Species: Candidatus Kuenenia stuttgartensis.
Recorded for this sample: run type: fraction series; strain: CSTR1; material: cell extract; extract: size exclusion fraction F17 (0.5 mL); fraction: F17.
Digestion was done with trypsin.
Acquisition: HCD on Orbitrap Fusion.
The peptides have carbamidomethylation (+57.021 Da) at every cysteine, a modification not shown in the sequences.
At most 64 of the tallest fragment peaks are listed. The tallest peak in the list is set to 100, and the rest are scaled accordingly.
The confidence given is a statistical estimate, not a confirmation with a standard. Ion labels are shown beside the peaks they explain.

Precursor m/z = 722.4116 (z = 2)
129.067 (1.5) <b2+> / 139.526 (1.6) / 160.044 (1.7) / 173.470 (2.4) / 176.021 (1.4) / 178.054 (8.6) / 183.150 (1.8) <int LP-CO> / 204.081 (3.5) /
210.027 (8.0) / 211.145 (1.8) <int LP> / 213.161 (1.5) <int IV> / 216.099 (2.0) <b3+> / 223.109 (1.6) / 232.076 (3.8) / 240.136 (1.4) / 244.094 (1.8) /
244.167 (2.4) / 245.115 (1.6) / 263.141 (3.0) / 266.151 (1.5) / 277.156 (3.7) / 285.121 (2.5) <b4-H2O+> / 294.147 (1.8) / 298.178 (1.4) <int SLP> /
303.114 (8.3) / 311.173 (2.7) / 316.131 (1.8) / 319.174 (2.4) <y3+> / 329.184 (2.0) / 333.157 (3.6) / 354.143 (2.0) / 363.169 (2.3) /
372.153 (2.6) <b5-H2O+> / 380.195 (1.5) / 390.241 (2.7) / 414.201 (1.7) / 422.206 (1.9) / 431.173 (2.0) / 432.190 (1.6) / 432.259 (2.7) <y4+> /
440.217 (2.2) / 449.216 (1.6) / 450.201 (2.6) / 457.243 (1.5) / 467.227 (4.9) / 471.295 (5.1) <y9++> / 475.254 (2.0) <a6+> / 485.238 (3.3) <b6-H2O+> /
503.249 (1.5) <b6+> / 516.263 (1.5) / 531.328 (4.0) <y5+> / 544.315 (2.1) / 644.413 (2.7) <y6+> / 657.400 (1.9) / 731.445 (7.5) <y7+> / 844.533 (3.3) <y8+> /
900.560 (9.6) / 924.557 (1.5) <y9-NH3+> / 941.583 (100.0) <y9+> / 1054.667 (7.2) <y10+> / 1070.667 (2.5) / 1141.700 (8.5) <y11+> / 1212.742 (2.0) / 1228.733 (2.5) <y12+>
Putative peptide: GASSSLPLSIVLGSR, 0.99
Mods: none
Formula: C62H110N18O21
Calculated monoisotopic mass: 1442.8093 Da
Precursor mass error: -0.4 ppm
Matched intensity: 59%
Bonds covered: 11 of 14
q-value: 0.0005
Source protein: Aspartate aminotransferase family protein (KsCSTR_47490, A0A6G7GX23)
Protein positions: 304-318
Protein's organism: Kuenenia stuttgartiensis
Measured neutral mass: 1442.809 Da
Residues the ladder does not order: G1-A2, G13-R15